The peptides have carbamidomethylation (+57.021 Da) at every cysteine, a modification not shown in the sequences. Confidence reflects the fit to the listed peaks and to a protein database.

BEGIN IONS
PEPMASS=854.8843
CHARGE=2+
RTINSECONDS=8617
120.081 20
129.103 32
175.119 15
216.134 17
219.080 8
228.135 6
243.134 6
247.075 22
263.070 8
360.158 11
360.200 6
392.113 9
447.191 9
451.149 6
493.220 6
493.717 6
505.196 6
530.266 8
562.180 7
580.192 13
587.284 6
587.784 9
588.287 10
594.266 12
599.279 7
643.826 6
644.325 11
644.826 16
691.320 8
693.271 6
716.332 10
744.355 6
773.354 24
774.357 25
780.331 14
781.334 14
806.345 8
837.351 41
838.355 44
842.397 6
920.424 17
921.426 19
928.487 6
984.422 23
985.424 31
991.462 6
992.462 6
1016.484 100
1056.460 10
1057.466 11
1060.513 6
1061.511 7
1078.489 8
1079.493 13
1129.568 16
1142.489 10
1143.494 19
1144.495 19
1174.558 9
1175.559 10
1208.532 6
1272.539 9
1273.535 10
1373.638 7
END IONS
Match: STM[+15.9949]DELPIDQAMADR
How sure: 0.99
Calculated mass: 1707.7444 Da
Intensity explained: 23%
Bond coverage: 7 of 14
Precursor neutral mass: 1707.754 Da
Peaks accounted for:
y9 1016.484
y10 1129.568
y1 175.119
b5 580.192
internal M[+15.9949]DE 392.113
y7 806.345
y6 691.320
y12 1373.638
b5-H2O 562.180
internal M[+15.9949]DEL 505.196
b4 451.149
b6 693.271

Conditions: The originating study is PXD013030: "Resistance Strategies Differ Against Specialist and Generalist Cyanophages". Sample conditions: organism: Synechococcus; treatment: cyanophage infection. Cleavage enzyme: trypsin. Which instrument and fragmentation? Q Exactive and HCD.